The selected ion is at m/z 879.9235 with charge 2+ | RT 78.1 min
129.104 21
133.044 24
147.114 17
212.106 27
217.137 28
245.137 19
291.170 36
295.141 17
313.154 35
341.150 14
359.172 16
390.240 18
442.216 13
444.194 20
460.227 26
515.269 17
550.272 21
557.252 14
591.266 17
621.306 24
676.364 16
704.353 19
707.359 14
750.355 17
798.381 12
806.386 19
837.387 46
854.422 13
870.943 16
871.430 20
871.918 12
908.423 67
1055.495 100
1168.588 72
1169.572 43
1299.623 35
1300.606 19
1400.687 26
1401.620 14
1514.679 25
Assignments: [(147.114, "y1"), (291.170, "y3"), (390.240, "y4"), (550.272, "y5"), (621.306, "y6"), (750.355, "y7"), (837.387, "y8"), (908.423, "y9"), (1055.495, "y10"), (1168.588, "y11"), (1299.623, "y12"), (806.386, "y15^2"), (359.172, "b3"), (460.227, "b4"), (591.266, "b5"), (704.353, "b6"), (129.104, "y1-H2O"), (442.216, "b4-H2O"), (217.137, "a2"), (212.106, "int(PN)"), (245.137, "int(ML)"), (295.141, "int(PNT-H2O)"), (313.154, "int(PNT)"), (444.194, "int(PNTM)"), (133.044, "immonium C(cam)")]
Ranking:
#1 FPNTMLFASEAC(cam)VGSK (prob. 99%)
Mods: carbamidomethylation on C12; Calculated mass: 1757.8117 Da; Error: +11.8 ppm; Explained intensity: 73%; Organism: Homo sapiens; Specificity: one end was not made by the enzyme

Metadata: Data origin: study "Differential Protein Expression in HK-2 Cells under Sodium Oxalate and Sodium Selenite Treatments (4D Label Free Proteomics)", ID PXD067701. The material is from Homo sapiens. Sample conditions: strain: HK-2; material: cells. Digestion was done with trypsin. MS2 spectra: HCD, acquired on Q Exactive.